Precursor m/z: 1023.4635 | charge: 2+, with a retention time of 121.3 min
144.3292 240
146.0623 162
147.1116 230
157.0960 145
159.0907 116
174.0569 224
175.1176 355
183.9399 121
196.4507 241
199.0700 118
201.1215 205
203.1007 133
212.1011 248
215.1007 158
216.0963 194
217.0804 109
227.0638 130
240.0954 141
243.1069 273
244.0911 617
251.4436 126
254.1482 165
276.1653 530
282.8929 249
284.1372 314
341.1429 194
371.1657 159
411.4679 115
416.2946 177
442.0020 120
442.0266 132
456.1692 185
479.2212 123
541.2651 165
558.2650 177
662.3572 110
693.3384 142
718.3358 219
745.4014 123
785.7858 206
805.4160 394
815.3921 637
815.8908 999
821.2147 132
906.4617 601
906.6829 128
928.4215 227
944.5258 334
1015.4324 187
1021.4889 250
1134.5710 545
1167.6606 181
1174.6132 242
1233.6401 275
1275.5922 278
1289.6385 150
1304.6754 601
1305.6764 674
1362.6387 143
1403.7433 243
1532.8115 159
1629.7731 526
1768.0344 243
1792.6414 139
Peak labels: 147.1116 is y1 +K; 416.2946 is y3 +LR; 944.5258 is y7; 1174.6132 is y9 +TE; 1289.6385 is y10 +D; 1629.7731 is y13 +PNE; 815.3921 is y13²⁺; 174.0569 is b1 +[Acetyl]-M; 928.4215 is y15-NH3²⁺; 146.0623 is a1; 159.0907 is imm. W; 815.8908 is y13²⁺ iso1
Hits:
- [Acetyl]-MQDPNEDTEWNDILRK | probable, 90%
Chemical formula: C86H132N24O32S
Calculated mass: 2044.9160 Da
Mass error: -1.7 ppm
Explained intensity: 25%
Backbone bonds with an ion: 7 of 15
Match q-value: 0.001
Taxon: Sparus aurata

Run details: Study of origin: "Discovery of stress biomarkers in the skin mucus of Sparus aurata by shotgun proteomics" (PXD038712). The biological source of the sample is Sparus aurata. Experimental condition: material: skin mucus; treatment: hypoxia. Protease: trypsin. The spectra were recorded on Q Exactive.